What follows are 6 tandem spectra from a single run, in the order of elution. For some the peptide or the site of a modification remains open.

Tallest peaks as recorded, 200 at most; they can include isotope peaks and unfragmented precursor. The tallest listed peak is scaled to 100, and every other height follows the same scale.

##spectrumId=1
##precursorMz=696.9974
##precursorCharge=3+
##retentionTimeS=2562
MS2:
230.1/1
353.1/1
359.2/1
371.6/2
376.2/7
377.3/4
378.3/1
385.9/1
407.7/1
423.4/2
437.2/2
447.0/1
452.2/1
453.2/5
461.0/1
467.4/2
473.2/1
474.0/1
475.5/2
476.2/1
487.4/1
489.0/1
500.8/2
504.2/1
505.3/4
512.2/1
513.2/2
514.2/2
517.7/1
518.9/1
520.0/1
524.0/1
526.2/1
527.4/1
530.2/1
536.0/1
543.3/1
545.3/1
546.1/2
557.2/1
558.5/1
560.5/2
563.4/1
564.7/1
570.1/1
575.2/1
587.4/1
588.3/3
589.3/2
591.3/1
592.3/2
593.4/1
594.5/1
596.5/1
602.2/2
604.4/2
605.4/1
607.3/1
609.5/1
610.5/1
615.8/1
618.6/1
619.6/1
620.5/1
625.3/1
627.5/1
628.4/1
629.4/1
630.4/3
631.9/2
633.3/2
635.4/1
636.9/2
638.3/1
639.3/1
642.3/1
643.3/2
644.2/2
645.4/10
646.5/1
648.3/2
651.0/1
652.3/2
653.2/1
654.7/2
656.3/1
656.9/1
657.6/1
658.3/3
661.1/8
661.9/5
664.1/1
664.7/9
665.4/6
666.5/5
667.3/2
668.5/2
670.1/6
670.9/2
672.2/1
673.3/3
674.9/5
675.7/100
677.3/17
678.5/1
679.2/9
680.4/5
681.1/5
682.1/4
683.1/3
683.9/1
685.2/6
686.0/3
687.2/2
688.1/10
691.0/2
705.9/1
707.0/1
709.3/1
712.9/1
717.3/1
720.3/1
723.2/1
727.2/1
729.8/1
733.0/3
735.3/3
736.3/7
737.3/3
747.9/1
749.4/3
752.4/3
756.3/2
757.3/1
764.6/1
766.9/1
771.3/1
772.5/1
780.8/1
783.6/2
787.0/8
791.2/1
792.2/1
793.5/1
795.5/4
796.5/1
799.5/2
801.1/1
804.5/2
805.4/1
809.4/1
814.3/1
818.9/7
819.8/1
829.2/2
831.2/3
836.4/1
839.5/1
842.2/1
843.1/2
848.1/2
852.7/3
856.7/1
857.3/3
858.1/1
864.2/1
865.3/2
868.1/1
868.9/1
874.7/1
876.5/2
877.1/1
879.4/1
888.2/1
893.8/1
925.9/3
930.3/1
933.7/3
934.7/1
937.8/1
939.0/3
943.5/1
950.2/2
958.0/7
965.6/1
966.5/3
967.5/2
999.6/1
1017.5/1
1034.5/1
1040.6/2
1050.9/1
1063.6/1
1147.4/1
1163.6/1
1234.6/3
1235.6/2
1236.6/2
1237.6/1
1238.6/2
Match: no confident match

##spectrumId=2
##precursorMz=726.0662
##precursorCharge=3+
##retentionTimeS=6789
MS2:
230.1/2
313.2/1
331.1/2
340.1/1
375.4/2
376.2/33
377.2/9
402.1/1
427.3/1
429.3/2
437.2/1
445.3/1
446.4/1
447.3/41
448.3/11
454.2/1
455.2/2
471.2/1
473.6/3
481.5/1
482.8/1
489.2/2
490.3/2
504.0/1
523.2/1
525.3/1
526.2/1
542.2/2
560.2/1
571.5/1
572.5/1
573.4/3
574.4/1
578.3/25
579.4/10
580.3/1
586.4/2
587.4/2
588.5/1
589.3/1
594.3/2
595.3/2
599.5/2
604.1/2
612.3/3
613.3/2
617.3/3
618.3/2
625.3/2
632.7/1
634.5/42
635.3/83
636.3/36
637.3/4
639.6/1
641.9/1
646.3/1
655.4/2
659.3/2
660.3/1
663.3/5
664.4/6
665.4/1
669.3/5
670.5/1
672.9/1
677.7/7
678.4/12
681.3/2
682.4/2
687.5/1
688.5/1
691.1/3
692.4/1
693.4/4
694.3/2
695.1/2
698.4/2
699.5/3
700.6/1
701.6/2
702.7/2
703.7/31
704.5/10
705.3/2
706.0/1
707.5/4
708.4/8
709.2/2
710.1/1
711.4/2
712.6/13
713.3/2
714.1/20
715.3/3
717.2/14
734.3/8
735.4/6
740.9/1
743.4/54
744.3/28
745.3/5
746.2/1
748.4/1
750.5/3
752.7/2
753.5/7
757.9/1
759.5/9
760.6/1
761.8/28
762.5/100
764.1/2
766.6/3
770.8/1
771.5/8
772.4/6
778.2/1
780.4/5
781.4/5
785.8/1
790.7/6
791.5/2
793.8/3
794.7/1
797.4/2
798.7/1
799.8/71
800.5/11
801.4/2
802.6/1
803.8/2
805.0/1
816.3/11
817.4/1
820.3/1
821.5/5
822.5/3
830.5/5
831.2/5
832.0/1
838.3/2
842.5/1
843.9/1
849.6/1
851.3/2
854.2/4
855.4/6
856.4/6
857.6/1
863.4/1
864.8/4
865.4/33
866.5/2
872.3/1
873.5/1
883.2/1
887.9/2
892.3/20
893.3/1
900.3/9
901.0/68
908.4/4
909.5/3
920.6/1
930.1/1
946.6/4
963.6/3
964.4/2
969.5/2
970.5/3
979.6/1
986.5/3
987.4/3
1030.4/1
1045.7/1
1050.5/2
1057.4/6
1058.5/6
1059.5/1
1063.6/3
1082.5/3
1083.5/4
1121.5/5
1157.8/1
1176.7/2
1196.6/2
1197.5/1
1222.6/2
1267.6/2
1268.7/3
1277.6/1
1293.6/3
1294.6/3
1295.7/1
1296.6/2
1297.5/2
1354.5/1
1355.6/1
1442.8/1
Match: [TMT6plex]-TNQGIPELNASSVGMAK[TMT6plex] as its M+1 isotope 90%
PTMs: a TMT 6/10/11-plex tag on the N-terminus and a TMT 6/10/11-plex tag on K17
Peak identities:
y1	376.2
y1 iso1	377.2
y2	447.3
y2 iso1	448.3
b3	573.4
b3 iso1	574.4
y3	578.3
y3 iso1	579.4
b4-H2O	612.3
y4-H2O	617.3
b10++	634.5
y4	635.3
y4 iso1	636.3
y12++	717.2
y5	734.3
b5	743.4
b5 iso1	744.3
b13-H2O++	761.8
b14++	799.8
y6	821.5
b15++	865.4
b16++	900.3
y7	908.4
b7	969.5
b8	1082.5
b9	1196.6
b9 iso1	1197.5

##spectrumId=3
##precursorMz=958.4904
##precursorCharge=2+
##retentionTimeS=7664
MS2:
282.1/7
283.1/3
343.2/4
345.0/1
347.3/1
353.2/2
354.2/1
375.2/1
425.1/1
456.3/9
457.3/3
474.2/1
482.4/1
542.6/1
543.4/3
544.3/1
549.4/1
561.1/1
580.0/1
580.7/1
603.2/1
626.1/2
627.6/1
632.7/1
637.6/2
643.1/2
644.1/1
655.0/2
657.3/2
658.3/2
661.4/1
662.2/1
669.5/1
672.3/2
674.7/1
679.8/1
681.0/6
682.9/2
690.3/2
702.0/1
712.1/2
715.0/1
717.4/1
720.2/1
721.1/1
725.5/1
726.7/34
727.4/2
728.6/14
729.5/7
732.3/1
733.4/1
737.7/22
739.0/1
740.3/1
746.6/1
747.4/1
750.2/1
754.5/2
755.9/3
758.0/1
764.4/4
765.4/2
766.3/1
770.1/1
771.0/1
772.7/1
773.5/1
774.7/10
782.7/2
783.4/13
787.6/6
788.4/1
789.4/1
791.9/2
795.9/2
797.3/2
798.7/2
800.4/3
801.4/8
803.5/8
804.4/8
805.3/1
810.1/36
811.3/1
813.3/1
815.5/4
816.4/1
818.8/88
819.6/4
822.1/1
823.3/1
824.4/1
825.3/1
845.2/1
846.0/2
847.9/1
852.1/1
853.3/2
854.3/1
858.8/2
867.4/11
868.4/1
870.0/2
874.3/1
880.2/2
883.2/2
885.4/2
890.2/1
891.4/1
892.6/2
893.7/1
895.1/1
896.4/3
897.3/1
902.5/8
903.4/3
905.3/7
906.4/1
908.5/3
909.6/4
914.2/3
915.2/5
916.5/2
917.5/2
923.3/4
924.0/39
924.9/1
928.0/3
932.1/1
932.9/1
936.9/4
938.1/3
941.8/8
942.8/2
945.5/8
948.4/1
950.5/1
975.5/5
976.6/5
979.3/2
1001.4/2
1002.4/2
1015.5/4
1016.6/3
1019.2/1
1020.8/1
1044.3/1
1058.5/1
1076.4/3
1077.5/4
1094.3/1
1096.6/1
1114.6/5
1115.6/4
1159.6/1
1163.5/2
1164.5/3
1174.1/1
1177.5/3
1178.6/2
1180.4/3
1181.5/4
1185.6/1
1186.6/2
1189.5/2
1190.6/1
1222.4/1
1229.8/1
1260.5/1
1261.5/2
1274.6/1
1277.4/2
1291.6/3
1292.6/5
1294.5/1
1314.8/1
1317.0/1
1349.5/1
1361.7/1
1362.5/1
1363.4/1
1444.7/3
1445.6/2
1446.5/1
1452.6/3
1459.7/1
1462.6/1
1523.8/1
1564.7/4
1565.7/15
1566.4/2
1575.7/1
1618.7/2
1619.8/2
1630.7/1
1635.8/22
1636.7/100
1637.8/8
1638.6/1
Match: no confident match

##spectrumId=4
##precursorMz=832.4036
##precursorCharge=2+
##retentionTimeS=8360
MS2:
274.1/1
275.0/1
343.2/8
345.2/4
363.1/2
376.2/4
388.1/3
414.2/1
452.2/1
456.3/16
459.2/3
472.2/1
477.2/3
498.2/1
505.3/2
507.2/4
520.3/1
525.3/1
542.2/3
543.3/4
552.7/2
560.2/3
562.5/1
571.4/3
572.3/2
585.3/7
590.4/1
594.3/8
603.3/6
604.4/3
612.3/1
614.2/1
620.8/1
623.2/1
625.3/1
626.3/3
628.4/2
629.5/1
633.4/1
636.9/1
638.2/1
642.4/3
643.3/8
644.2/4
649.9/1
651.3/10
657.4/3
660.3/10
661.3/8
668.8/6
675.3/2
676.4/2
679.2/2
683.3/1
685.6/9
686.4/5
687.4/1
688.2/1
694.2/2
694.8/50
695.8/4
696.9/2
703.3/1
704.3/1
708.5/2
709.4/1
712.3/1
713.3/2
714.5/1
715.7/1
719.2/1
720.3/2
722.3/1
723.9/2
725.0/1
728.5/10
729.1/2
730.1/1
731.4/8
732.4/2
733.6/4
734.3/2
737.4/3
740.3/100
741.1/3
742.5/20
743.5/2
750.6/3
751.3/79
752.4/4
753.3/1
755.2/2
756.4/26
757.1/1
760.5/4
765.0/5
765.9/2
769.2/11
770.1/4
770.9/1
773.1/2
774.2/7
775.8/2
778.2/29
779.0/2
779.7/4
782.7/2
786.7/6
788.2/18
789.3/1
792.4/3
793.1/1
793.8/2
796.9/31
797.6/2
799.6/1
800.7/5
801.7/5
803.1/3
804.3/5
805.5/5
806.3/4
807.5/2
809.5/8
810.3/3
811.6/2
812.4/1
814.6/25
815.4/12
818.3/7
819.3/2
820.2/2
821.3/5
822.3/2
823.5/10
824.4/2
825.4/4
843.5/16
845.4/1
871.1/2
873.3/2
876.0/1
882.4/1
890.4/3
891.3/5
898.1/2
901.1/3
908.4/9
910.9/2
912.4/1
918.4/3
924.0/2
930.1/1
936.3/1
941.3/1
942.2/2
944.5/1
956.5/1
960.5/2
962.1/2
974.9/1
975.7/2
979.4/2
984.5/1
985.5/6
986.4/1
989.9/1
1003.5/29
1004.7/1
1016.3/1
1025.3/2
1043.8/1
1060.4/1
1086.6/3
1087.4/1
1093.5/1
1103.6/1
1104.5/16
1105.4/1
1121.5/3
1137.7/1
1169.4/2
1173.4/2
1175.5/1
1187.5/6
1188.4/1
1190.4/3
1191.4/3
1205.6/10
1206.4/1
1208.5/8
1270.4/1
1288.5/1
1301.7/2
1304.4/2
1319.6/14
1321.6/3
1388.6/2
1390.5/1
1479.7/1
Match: not identified

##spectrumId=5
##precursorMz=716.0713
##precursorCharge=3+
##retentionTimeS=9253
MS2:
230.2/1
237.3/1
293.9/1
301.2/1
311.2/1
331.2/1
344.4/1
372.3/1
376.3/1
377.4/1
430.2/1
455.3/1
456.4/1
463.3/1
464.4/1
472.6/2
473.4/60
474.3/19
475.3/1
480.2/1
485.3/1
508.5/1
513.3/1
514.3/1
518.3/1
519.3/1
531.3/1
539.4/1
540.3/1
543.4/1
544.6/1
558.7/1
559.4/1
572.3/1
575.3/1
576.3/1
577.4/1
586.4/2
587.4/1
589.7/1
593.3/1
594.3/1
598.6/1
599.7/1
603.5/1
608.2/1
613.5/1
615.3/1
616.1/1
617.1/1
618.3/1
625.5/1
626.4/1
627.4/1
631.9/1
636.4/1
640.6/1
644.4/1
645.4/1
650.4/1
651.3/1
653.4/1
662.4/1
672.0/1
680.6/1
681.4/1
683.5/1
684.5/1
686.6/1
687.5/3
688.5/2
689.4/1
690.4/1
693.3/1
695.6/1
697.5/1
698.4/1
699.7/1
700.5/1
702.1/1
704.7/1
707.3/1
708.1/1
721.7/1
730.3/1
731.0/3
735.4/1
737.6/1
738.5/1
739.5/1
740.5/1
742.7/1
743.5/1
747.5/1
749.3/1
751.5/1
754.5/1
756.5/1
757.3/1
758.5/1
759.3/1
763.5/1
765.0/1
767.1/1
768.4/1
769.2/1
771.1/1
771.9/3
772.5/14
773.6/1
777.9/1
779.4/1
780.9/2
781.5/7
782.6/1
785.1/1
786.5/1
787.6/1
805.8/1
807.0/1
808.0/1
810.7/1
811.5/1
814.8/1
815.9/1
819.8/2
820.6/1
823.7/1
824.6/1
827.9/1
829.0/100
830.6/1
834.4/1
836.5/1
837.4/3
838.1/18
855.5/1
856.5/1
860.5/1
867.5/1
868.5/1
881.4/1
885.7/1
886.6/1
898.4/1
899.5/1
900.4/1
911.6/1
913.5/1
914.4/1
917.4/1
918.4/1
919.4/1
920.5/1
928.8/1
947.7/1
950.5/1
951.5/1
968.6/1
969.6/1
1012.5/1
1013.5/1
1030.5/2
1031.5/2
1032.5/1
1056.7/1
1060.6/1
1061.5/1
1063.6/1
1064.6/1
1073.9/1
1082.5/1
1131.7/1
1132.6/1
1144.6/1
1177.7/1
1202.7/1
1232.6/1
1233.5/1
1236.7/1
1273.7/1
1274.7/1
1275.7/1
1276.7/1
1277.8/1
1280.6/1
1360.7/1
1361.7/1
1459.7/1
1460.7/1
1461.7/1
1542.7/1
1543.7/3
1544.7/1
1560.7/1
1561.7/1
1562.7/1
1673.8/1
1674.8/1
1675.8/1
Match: [TMT6plex]-TGTPRTTAVSSNRDPK[TMT6plex] 85%
PTMs: a TMT 6/10/11-plex tag on the N-terminus and a TMT 6/10/11-plex tag on K16
Peak identities:
y2	473.4
y2 iso1	474.3
b14++	837.4
y12-NH3	1543.7
y12-NH3 iso1	1544.7

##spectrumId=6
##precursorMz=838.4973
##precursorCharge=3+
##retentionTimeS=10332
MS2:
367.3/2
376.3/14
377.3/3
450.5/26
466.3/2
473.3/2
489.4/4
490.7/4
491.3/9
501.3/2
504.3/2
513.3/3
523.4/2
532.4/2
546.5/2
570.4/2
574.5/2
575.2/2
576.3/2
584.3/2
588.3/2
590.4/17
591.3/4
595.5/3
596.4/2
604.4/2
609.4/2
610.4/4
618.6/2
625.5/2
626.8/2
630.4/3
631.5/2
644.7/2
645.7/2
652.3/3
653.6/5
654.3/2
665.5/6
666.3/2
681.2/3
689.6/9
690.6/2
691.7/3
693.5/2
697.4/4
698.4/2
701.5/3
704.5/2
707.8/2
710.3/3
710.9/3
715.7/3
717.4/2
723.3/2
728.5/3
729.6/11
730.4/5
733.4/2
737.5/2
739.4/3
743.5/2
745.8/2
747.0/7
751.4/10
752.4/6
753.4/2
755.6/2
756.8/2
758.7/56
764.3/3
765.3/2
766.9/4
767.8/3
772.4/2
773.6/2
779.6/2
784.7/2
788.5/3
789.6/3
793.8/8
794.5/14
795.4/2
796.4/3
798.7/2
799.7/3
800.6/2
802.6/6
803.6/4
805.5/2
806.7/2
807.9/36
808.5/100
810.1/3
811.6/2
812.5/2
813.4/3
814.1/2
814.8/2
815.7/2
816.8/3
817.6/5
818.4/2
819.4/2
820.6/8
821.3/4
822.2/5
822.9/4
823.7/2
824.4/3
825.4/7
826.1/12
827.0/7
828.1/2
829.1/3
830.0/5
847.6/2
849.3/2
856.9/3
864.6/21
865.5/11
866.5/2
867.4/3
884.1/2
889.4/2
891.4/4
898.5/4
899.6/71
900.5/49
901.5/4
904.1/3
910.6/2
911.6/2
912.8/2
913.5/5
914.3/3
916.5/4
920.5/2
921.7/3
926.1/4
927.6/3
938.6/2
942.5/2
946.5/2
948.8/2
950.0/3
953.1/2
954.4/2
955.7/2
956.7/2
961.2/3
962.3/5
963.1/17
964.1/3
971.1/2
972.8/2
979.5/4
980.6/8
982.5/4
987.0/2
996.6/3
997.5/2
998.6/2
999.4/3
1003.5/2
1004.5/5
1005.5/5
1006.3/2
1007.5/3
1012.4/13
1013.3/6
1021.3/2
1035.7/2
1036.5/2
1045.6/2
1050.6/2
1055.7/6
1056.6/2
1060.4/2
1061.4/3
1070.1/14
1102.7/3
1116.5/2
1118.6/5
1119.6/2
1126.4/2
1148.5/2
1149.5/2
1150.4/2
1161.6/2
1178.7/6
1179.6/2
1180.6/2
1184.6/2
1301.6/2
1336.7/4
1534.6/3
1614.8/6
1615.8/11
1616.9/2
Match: [TMT6plex]-GHLLTIPPAEAEGVPLVVDK[TMT6plex] 99%
PTMs: a TMT 6/10/11-plex tag on the N-terminus and a TMT 6/10/11-plex tag on K20
Peak identities:
y1	376.3
y1 iso1	377.3
y6++	450.5
y2	491.3
y3	590.4
y3 iso1	591.3
y4	689.6
y4 iso1	690.6
b12++	729.6
b5-H2O	733.4
b5	751.4
b5 iso1	752.4
b13++	758.7
y5	802.6
b14++	807.9
b6	864.6
b6 iso1	865.5
y6	899.6
y6 iso1	900.5
b18++	1012.4
y8	1055.7
y8 iso1	1056.6
b19++	1070.1
y9	1184.6

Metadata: The material is from Homo sapiens. The sample: run type: fraction series; strain: Jurkat; material: cells; health: T-cell acute lymphoblastic leukemia cell line; time: 4 hours; tmt channels: vehicle (DMSO) x3, ALV1 1 µM, ALV2 1 µM; fraction: 5. The sample was digested using trypsin. Instrument and fragmentation method: Orbitrap Fusion Lumos, CID. MS2 resolution: low (0.5 m/z tolerance).